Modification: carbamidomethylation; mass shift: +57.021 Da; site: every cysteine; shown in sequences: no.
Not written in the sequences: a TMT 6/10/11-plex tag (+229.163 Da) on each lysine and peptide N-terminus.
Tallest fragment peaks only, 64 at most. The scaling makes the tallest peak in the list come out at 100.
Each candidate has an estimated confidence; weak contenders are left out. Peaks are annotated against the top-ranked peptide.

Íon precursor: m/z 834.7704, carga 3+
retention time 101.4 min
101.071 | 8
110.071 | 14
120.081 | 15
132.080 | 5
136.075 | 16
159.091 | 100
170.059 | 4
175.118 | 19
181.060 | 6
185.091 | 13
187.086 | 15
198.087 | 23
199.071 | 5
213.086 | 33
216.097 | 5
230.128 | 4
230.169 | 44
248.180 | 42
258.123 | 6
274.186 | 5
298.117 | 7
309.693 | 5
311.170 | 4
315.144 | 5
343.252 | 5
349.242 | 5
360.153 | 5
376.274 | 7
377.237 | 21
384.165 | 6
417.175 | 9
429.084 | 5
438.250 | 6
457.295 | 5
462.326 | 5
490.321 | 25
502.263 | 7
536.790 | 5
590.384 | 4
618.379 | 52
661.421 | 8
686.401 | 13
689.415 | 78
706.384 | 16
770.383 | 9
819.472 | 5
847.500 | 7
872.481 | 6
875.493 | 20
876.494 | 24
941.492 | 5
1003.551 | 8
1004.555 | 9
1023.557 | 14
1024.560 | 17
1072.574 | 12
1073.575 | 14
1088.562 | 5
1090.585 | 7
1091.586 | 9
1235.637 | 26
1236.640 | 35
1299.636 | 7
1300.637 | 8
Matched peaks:
101.071 → imm Q
120.081 → imm F
136.075 → imm Y
159.091 → imm W
175.118 → y1
185.091 → PD-CO internal
198.087 → QS-H2O internal
213.086 → PD internal
216.097 → QS internal
230.128 → AW-CO internal
230.169 → whole tag
258.123 → AW internal
274.186 → y2
315.144 → WQ internal
349.242 → a1
360.153 → PDF internal
377.237 → b1
417.175 → PDFG internal
462.326 → a2
490.321 → b2
590.384 → a3
618.379 → b3
661.421 → a4
689.415 → b4
706.384 → y6-CH4SO
770.383 → y6
819.472 → y7-CH4SO
847.500 → a5
875.493 → b5
876.494 → y8-CH4SO
1003.551 → b6
1004.555 → b6 13C
1023.557 → y9-CH4SO
1024.560 → y9-CH4SO 13C
1072.574 → b7-H2O
1073.575 → b7-H2O 13C
1090.585 → b7
1091.586 → b7 13C
1235.637 → y11-CH4SO
1236.640 → y11-CH4SO 13C
1299.636 → y11
1300.637 → y11 13C
Putative peptide: FIQAWQSLPDFGISYVM(ox)VR
Certainty: 0.99
Mods: oxidation on M17
Cleavages seen: 11 of 18
Protein: Fermitin family homolog 3 (Fermt3, Q8K1B8)
Residues: 541-559
Organism: Mus musculus

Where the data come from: Organism of origin: Mus musculus. Experimental condition: material: CD4+ T cell blasts; extract: streptavidin affinity purification; mixed: p110δ-AviTag vs control pull-down, unstimulated vs TCR-stimulated. Protease for the digest: trypsin. Acquisition details: instrument Q Exactive Plus, fragmentation HCD.